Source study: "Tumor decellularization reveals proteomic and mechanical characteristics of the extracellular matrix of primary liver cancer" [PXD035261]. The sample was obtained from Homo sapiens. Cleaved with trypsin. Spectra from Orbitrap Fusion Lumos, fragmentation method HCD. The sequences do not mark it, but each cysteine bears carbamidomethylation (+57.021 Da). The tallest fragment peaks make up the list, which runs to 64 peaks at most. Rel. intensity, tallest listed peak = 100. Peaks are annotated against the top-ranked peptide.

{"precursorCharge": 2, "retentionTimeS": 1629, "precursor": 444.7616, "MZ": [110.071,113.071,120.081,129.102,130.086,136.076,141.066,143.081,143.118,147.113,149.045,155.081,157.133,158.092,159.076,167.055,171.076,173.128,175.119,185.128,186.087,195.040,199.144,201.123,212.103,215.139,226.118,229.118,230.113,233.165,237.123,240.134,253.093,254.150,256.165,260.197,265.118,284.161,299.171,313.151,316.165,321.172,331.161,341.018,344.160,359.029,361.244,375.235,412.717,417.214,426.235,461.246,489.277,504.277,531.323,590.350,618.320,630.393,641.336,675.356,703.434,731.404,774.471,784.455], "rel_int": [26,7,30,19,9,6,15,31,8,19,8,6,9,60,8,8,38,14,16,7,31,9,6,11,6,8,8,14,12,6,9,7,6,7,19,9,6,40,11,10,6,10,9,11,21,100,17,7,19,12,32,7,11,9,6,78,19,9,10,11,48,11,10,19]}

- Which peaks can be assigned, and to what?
  147.113 [y1], 260.197 [y2], 361.244 [y3], 590.350 [y5], 703.434 [y6], 774.471 [y7], 186.087 [b2], 299.171 [b3], 129.102 [y1-H2O], 130.086 [y1-NH3], 158.092 [a2], 313.151 [internal TQT-H2O], 331.161 [internal TQT]

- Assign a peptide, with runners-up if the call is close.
  NAITQTIK
Est. probability: 0.99